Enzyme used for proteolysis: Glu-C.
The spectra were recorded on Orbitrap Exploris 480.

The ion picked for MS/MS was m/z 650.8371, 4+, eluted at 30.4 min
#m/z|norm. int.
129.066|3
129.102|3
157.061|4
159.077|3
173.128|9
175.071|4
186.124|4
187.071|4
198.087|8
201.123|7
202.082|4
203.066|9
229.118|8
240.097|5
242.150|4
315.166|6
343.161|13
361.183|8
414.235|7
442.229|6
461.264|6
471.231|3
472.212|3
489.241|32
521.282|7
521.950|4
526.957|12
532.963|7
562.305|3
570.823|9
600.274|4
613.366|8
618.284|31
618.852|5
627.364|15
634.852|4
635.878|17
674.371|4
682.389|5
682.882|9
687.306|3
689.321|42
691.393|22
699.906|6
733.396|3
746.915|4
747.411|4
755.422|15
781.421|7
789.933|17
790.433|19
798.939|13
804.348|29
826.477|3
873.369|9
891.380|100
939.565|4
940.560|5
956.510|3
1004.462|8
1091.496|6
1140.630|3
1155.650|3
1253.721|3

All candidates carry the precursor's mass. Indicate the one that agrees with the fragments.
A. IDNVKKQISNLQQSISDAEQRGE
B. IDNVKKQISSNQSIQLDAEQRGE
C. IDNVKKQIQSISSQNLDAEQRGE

The answer is IDNVKKQISNLQQSISDAEQRGE, option A. Ion matches (b and y): 23 for A, 11 for B and 11 for C.

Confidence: firm
Ions assigned:
* 175.071 = internal-SD-CO
* 187.071 = y2-H2O+
* 201.123 = a2+
* 202.082 = internal-SN
* 203.066 = internal-SD
* 229.118 = b2+
* 242.150 = internal-QI
* 315.166 = a3+
* 343.161 = b3+
* 361.183 = y3+
* 414.235 = a4+
* 442.229 = b4+
* 461.264 = b12+++
* 471.231 = y4-H2O+
* 472.212 = y4-NH3+
* 489.241 = y4+
* 532.963 = b14+++
* 562.305 = b10-NH3++
* 570.823 = b10++
* 600.274 = y5-H2O+
* 618.284 = y5+
* 618.852 = b11-NH3++
* 627.364 = b11++
* 682.389 = b12-H2O++
* 682.882 = b12-NH3++
* 689.321 = y6+
* 691.393 = b12++
* 746.915 = b13-NH3++
* 747.411 = b13-NH3++ iso1
* 755.422 = b13++
* 789.933 = b14-H2O++
* 790.433 = b14-H2O++ iso1
* 798.939 = b14++
* 804.348 = y7+
* 826.477 = b7+
* 873.369 = y8-H2O+
* 891.380 = y8+
* 939.565 = b8+
* 940.560 = b8+ iso1
* 956.510 = b17++
* 1004.462 = y9+
* 1091.496 = y10+
* 1140.630 = b10+
* 1253.721 = b11+